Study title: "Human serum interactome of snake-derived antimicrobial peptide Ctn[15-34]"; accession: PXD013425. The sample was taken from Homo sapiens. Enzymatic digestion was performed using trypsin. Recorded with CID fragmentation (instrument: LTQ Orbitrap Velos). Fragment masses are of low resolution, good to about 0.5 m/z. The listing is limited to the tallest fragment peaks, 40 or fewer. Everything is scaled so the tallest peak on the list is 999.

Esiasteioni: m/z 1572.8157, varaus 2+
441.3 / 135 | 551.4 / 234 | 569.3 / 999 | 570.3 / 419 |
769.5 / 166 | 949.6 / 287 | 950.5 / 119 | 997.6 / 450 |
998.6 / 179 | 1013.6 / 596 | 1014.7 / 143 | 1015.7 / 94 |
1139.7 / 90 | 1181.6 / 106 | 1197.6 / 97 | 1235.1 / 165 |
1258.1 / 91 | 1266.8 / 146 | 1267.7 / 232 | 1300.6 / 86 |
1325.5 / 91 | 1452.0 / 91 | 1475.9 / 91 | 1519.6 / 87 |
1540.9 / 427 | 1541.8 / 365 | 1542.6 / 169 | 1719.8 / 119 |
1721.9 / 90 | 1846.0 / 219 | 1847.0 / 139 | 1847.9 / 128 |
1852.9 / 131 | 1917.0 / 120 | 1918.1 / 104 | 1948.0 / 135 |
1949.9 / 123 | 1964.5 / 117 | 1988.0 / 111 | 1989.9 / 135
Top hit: AVLTIDEKGTEAAGAM(+15.99)FLEAIPMSIPPEVK
Probability correct: 0.60
Close rivals: AVLTIDEKGTEAAGAMFLEAIPM(+15.99)SIPPEVK (0.30)
Positional isomers that this scan does not fully resolve.
From protein: Alpha-1-antitrypsin (SERPINA1, P01009); Position in protein: 360-389; Protein's organism: Homo sapiens; Measured neutral mass: 3143.617 Da
What each peak is (best match):
* 551.4 = y5-H2O
* 569.3 = y5
* 570.3 = y5 isotope
* 769.5 = y7
* 997.6 = y9
* 998.6 = y9 isotope
* 1139.7 = b11-H2O
* 1181.6 = y11
* 1266.8 = y24^2+
* 1721.9 = b17
* 1846.0 = y17
* 1847.0 = y17 isotope
* 1917.0 = y18
* 1918.1 = y18 isotope
* 1988.0 = y19